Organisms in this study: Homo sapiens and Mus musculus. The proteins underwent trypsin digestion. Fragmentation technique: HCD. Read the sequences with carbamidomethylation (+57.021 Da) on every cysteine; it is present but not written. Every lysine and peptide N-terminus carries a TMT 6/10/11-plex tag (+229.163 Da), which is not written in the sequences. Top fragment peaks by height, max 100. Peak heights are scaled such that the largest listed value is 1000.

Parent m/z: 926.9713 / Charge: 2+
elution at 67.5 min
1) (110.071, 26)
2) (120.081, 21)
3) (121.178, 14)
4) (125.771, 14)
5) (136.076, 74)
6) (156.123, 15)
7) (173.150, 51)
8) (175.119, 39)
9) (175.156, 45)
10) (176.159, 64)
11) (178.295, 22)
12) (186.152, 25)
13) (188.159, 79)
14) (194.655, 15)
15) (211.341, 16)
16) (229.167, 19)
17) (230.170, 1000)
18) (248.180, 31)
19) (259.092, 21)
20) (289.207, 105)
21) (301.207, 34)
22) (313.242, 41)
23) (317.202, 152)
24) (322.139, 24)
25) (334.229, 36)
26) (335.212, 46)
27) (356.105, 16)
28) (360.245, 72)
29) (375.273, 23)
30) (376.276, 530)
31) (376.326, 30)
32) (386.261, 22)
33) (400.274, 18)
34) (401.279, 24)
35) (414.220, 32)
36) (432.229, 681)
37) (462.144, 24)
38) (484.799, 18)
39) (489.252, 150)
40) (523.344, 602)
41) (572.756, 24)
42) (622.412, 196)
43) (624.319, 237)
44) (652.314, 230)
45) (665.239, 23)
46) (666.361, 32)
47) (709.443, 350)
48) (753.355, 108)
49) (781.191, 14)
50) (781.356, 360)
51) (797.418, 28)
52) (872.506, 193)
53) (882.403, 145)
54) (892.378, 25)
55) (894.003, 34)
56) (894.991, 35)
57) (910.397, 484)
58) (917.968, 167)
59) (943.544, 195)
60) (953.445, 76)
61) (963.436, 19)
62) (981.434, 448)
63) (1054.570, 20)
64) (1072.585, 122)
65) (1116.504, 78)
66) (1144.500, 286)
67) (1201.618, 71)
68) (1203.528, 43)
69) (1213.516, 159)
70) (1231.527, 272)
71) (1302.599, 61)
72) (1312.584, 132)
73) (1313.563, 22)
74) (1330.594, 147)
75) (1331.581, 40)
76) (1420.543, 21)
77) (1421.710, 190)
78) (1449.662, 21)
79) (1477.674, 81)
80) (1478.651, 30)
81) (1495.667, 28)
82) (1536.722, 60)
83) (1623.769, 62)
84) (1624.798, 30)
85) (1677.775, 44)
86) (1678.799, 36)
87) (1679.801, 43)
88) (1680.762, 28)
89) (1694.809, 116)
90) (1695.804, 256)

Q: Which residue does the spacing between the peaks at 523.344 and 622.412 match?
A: The step is 99.068; valine (V) has residue mass 99.068 and matches it.

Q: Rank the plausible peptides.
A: SN[+0.9840]GYEEAYSVFK
Est. probability: 99%

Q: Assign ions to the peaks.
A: y1 (376.276), y2 (523.344), y3 (622.412), y4 (709.443), y5 (872.506), y6 (943.544), y7 (1072.585), y8 (1201.618), y10 (1421.710), b1 (317.202), b2 (432.229), b3 (489.252), b4 (652.314), b5 (781.356), b6 (910.397), b7 (981.434), b8 (1144.500), b9 (1231.527), b10 (1330.594), b11 (1477.674), y7-H2O (1054.570), b2-H2O (414.220), b6-H2O (892.378), b9-H2O (1213.516), b10-H2O (1312.584), b10-NH3 (1313.563), a1 (289.207), a4 (624.319), a5 (753.355), a6 (882.403), a7 (953.445), a8 (1116.504), a9 (1203.528), a10 (1302.599), a11 (1449.662), p-H2O²⁺ (917.968), int(EE) (259.092), int(AYS) (322.139), immonium F (120.081), immonium Y (136.076), whole tag (230.170)

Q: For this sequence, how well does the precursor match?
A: m/z (calc) = 926.9721; error = -0.9 ppm.

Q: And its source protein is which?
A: Platelet-activating factor acetylhydrolase IB subunit beta (PAFAH1B1, P43034, Homo sapiens), residues 21 to 32 (not unique: other genes encoding it, 1).

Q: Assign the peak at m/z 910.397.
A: You are looking at b6 at m/z 910.397, which corresponds to the first 6 residues (SNGYEE), charge 1+.